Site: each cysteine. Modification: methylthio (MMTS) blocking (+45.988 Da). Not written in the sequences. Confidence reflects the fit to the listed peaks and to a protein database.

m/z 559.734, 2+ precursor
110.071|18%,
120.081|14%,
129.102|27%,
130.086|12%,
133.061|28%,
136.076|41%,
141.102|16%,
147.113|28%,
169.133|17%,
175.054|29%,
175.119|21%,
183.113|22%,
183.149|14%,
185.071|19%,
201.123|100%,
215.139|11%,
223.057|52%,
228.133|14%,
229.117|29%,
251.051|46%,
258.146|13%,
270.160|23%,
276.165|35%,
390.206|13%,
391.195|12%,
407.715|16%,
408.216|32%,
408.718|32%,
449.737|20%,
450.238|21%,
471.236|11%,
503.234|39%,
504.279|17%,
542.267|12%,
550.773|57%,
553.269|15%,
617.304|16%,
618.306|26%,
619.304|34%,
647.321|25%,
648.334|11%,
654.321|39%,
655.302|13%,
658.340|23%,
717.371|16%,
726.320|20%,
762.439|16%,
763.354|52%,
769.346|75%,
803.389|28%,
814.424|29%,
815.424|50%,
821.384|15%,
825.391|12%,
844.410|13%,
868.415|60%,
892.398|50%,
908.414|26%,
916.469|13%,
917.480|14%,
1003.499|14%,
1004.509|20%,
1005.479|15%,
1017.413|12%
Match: TCVDTYTNR, 99%
Mods: only the fixed ones | Species: Rattus norvegicus | Precursor neutral mass: 1117.453 Da | Residues the ladder does not order: T7-N8
Peak labels:
| m/z | ion |
|---|---|
| 769.35 | y6 |
| 868.42 | y7 |
| 223.06 | a2 |
| 251.05 | b2 |
| 136.08 | immonium Y |
| 654.32 | y5 |
| 175.12 | y1 |
| 553.27 | y4 |
| 390.21 | y3 |
| 1017.41 | y8 |

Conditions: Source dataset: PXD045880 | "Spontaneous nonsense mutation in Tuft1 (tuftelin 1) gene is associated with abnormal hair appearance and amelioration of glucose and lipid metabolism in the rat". Origin (species): Rattus norvegicus. Recorded for this sample: strain: BXH6 recombinant inbred; material: liver; genotype: Tuft1 nonsense mutant. The proteins underwent trypsin digestion. Data were collected with HCD fragmentation on Orbitrap Exploris 480.